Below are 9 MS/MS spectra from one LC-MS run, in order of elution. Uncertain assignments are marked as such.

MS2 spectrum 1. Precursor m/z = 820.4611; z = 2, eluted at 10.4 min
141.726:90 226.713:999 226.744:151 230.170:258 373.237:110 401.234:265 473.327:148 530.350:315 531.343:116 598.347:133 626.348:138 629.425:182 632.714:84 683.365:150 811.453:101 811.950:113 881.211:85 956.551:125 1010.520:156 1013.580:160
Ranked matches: {"(+229.16)-GNPQGPTEVGPK(+229.16) with an M+1 precursor": "99%"}
Stretches of unproven order: G1-N2, P3-Q4, P6-E8, P11-K12
Fragment ions: y2 = 473.327; y3 = 530.350; y4 = 629.425; y7 = 956.551; y8 = 1013.580; b2 = 401.234; b4 = 626.348; b5 = 683.365; b8 = 1010.520; a2 = 373.237; a4 = 598.347; p-NH3^2+ = 811.453; whole tag = 230.170; p-NH3^2+ isotope = 811.950

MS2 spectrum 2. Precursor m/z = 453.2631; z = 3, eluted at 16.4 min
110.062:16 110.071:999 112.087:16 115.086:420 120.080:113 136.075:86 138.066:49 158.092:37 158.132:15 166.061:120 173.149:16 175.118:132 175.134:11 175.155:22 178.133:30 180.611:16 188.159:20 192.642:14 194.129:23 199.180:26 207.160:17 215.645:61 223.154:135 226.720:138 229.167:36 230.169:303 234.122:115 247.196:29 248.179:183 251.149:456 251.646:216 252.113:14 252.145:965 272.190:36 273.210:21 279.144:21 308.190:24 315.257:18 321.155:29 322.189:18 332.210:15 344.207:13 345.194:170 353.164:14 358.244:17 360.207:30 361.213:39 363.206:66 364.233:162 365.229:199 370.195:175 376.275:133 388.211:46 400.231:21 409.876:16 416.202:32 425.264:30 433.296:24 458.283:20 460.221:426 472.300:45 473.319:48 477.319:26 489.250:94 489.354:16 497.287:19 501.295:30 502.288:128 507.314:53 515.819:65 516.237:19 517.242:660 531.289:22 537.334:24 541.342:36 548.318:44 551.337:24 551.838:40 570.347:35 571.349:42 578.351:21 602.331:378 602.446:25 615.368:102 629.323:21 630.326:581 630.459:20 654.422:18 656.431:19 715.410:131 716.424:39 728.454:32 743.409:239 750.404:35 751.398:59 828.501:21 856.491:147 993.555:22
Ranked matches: no peptide assigned

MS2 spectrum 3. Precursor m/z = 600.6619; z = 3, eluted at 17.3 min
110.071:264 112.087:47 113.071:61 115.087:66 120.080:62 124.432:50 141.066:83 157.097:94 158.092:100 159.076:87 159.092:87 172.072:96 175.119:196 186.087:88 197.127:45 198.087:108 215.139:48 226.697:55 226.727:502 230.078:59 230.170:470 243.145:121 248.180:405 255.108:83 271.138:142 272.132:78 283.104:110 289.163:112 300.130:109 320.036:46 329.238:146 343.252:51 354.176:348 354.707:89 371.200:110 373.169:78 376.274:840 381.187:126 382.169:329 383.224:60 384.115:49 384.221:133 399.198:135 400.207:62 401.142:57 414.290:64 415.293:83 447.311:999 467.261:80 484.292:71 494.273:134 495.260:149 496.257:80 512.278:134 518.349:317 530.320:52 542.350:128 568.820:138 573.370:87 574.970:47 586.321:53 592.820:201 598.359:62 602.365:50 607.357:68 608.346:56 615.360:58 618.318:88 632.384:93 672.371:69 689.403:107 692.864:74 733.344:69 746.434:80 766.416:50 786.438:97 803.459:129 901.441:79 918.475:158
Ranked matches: {"QGGGVIITGVDGGGNAAK(+229.16)": "99%"}
Source protein: (thale cress) hypothetical protein (AXX17_At5g16810, A0A178UM81)
Location: 102-119
Stretches of unproven order: Q1-G2, I7-V10
Fragment ions: y1 = 376.274; y2 = 447.311; y3 = 518.349; y4 = 632.384; y5 = 689.403; y6 = 746.434; y7 = 803.459; y8 = 918.475; b2 = 186.087; b4 = 300.130; b5 = 399.198; b6 = 512.278; y4-NH3 = 615.360; b4-NH3 = 283.104; b5-H2O = 381.187; b5-NH3 = 382.169; b6-H2O = 494.273; b6-NH3 = 495.260; b7-H2O = 607.357; b7-NH3 = 608.346; a2 = 158.092; a4 = 272.132; a5 = 371.200; a6 = 484.292; internal TG-H2O = 141.066; internal GV = 157.097; internal TG = 159.076; internal GN = 172.072; internal IT-H2O = 197.127; internal IT = 215.139; internal DGG = 230.078; internal GGGV = 271.138; internal TGVD = 373.169; whole tag = 230.170; b5 isotope = 400.207; b6-NH3 isotope = 496.257

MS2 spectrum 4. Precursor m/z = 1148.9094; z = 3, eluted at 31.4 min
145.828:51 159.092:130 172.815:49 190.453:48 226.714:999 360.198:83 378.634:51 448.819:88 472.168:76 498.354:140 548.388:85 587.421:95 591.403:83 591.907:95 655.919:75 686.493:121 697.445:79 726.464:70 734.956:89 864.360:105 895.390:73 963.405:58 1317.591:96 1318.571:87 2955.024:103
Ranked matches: {"(+229.16)-K(+229.16)VPIVVSETGWPSN(+0.98)GDPQEVGATC(+57.02)DNAR with an M+2 precursor": "80%", "(+229.16)-K(+229.16)VPIVVSETGWPSNGDPQ(+0.98)EVGATC(+57.02)DNAR with an M+2 precursor": "5%"}
Fragment ions (first sequence): y3 = 360.198; y8 = 864.360; y12 = 1317.591; b1 = 587.421; b2 = 686.493; b4^2+ = 448.819; b5^2+ = 498.354; b7^2+ = 591.403; b8^2+ = 655.919; b10^2+ = 734.956; b9-H2O^2+ = 697.445; internal PSN(+0.98)GD = 472.168; imm(W) = 159.092; b7^2+ isotope = 591.907

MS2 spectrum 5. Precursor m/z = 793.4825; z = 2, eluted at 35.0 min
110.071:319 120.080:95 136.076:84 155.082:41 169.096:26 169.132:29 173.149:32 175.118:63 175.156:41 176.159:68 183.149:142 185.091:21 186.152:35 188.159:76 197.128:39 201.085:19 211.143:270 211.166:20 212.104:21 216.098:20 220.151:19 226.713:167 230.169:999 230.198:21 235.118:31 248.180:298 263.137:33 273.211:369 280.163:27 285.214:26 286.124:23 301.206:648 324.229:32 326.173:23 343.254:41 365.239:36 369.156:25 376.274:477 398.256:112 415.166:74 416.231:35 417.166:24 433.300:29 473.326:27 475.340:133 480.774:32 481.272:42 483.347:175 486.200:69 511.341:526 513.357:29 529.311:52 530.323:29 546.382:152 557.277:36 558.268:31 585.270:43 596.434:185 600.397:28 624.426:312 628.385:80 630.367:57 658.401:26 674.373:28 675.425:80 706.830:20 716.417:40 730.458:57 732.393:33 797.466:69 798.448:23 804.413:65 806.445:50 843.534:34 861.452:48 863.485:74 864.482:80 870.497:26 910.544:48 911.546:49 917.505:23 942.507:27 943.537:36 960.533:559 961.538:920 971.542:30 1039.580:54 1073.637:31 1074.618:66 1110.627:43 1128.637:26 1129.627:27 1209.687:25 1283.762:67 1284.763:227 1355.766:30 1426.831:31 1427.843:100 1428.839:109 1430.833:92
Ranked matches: {"(+229.16)-APLIPGMEAVK(+229.16) with an M+2 precursor": "99%"}
Stretches of unproven order: none
Fragment ions: y1 = 376.274; y2 = 475.340; y3 = 546.382; y4 = 675.425; y5 = 806.445; y6 = 863.485; y7 = 960.533; y7^2+ = 480.774; y8 = 1073.637; y10 = 1283.762; b1 = 301.206; b2 = 398.256; b3 = 511.341; b4 = 624.426; y4-NH3 = 658.401; y7-H2O = 942.507; y7-NH3 = 943.537; a1 = 273.211; a3 = 483.347; a4 = 596.434; internal PGM = 286.124; internal PLI = 324.229; internal PGME = 415.166; internal PGMEA = 486.200; internal PGMEAV = 585.270; whole tag = 230.169; y7^2+ isotope = 481.272; y6 isotope = 864.482; y7 isotope = 961.538; y10 isotope = 1284.763

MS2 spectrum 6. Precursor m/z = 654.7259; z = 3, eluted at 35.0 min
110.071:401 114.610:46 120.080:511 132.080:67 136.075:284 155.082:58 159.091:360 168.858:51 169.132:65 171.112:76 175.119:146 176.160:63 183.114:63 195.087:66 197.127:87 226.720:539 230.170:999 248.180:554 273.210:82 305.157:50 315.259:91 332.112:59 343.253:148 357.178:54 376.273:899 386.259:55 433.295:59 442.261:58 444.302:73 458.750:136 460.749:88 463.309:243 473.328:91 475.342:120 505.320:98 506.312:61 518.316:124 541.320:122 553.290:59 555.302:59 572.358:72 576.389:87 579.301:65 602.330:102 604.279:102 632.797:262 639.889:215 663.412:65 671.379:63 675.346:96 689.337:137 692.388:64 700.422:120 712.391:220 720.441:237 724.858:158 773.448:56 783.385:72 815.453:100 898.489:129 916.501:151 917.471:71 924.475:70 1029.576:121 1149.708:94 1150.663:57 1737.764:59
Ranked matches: {"(+229.16)-ITQQDTLVIGSLSK(+229.16) with an M+1 precursor": "99%"}
Stretches of unproven order: V8-I9
Fragment ions: y1 = 376.273; y2 = 463.309; y3 = 576.389; y4 = 663.412; y5 = 720.441; b1 = 343.253; b2 = 444.302; b3 = 572.358; b4 = 700.422; b5 = 815.453; b6 = 916.501; b7 = 1029.576; b6-H2O = 898.489; a1 = 315.259; whole tag = 230.170

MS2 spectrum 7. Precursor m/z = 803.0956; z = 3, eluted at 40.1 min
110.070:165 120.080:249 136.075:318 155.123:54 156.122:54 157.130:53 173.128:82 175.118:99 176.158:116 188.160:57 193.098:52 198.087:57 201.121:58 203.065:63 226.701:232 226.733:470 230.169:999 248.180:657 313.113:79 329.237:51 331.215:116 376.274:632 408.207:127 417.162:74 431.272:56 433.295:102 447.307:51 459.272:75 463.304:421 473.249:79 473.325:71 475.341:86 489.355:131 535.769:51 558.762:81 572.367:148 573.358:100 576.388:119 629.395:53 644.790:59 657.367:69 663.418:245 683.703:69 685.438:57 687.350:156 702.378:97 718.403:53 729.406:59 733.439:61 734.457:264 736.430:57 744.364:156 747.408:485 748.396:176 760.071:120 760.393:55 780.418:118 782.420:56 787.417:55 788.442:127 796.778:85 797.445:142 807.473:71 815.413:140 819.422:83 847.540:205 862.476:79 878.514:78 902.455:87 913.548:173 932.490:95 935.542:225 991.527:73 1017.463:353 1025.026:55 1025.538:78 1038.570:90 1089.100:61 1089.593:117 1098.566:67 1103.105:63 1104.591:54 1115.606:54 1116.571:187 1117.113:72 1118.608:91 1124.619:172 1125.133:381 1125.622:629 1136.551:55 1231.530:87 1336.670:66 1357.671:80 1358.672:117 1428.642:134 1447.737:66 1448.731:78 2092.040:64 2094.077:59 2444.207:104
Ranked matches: {"(+229.16)-AGDVDGASDVDGASILASLSK(+229.16) with an M+1 precursor": "99%"}
Stretches of unproven order: A1-G2, V4-D5, V10-I15
Fragment ions: y1 = 376.274; y2 = 463.304; y3 = 576.388; y4 = 663.418; y5 = 734.457; y6 = 847.540; y19^2+ = 1025.026; b3 = 473.249; b5 = 687.350; b6 = 744.364; b7 = 815.413; b8 = 902.455; b9 = 1017.463; y14-H2O^2+ = 787.417; b14-H2O = 1428.642; internal SDVD = 417.162; whole tag = 230.169; y19^2+ isotope = 1025.538

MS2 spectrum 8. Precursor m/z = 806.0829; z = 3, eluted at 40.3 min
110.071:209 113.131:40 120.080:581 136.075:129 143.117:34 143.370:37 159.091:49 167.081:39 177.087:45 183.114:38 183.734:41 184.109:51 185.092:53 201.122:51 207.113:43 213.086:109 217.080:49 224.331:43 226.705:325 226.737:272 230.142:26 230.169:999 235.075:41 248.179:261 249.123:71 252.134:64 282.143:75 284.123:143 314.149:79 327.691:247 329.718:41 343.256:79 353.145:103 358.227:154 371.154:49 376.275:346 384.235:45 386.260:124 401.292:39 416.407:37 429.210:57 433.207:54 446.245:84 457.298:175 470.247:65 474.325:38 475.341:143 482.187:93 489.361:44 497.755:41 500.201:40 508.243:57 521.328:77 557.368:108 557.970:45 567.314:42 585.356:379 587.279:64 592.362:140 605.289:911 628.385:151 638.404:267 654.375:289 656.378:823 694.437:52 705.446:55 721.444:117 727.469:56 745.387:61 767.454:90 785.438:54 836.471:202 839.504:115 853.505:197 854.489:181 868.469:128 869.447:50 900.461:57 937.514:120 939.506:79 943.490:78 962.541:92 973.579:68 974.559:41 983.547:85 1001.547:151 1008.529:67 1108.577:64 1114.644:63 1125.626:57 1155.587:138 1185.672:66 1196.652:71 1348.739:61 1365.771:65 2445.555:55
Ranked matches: {"(+229.16)-ESPIPDASELFTN(+0.98)M(+15.99)YVK(+229.16)": "90%"}
Stretches of unproven order: E1-S2, P3-I4, P5-D6, S8-E9, L10-F11
Fragment ions: y1 = 376.275; y2 = 475.341; y3 = 638.404; y4 = 785.438; y5 = 900.461; y6 = 1001.547; b2 = 446.245; b4 = 656.378; b6 = 868.469; b7 = 939.506; b9 = 1155.587; y4-CH4SO = 721.444; y5-CH4SO = 836.471; y6-CH4SO = 937.514; b8-H2O = 1008.529; a4 = 628.385; internal PDA = 284.123; internal PDAS = 371.154; internal PDASE = 500.201; imm(F) = 120.080; imm(Y) = 136.075; whole tag = 230.169

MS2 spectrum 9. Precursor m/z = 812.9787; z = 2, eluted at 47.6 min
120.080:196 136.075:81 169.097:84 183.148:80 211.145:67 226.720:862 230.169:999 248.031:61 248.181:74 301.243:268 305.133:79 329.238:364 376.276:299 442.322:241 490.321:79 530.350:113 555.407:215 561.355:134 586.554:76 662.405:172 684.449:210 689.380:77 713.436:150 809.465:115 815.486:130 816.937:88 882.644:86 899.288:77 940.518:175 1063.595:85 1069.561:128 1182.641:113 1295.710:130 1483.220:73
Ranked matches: {"(+229.16)-VLLEMFTANK(+229.16) with an M+1 precursor": "99%"}
Stretches of unproven order: none
Fragment ions: y1 = 376.276; y2 = 490.321; y3 = 561.355; y4 = 662.405; y5 = 809.465; y6 = 940.518; y7 = 1069.561; y8 = 1182.641; y9 = 1295.710; b1 = 329.238; b2 = 442.322; b3 = 555.407; b4 = 684.449; b5 = 815.486; b7 = 1063.595; a1 = 301.243; imm(F) = 120.080; whole tag = 230.169

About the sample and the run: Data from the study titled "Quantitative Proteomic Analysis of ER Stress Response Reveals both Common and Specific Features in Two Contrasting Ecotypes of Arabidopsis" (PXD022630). Material from Arabidopsis thaliana was analysed. Whole 9-day-old seedlings treated 12 h with 5 µg/mL tunicamycin or untreated; urea lysis, TCA precipitation, trypsin digestion, TMT labelling, high-pH reverse-phase fractionation, nanoLC-MS/MS on Q Exactive Plus. Sample conditions: material: whole seedlings. Peptides were produced with trypsin as the protease. Fragmented using HCD.